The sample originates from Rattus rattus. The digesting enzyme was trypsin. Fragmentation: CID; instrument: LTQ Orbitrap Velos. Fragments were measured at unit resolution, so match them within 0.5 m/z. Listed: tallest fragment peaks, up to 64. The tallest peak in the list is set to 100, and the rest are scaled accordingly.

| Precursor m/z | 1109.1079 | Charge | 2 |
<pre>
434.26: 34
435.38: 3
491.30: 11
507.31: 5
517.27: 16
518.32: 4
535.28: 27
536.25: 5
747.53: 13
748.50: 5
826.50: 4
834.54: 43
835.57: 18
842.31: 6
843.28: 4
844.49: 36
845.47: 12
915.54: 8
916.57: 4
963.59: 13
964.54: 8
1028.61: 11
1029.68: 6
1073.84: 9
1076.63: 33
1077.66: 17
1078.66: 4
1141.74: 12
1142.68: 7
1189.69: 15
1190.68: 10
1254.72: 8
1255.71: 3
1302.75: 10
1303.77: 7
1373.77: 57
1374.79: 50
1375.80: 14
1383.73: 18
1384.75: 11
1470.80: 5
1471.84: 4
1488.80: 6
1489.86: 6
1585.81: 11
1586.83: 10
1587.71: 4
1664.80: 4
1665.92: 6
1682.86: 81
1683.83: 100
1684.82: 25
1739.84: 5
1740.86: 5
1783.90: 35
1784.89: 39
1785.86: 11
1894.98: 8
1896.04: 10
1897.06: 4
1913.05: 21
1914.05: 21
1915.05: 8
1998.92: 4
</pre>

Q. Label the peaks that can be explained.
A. 747.53 = y6; 834.54 = y7 +S; 963.59 = y8 +E; 1076.63 = y9 +L; 1189.69 = y10 +I; 1302.75 = y11 +L; 1373.77 = y12 +A; 1488.80 = y13 +D; 1585.81 = y14 +P; 1682.86 = y15 +P; 842.31 = y15++; 1783.90 = y16 +T; 434.26 = b1 +(+304.21)-E; 535.28 = b2 +T; 844.49 = b5 +PPD; 915.54 = b6 +A; 1028.61 = b7 +L; 1141.74 = b8 +I; 1254.72 = b9 +L; 1383.73 = b10 +E; 1664.80 = y15-H2O; 1665.92 = y15-NH3; 517.27 = b2-H2O; 826.50 = b5-H2O; 1913.05 = b15-NH3; 507.31 = a2; 435.38 = b1 isotope; 518.32 = b2-H2O isotope; 536.25 = b2 isotope; 748.50 = y6 isotope; 835.57 = y7 isotope; 845.47 = b5 isotope; 916.57 = b6 isotope; 964.54 = y8 isotope; 1029.68 = b7 isotope; 1077.66 = y9 isotope; 1142.68 = b8 isotope; 1190.68 = y10 isotope; 1255.71 = b9 isotope; 1303.77 = y11 isotope; 1374.79 = y12 isotope; 1384.75 = b10 isotope; 1489.86 = y13 isotope; 1586.83 = y14 isotope; 1683.83 = y15 isotope; 1784.89 = y16 isotope; 1914.05 = b15-NH3 isotope

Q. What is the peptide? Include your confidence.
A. (+304.21)-ETPPDALILESPFTNIR
Estimated confidence: 0.99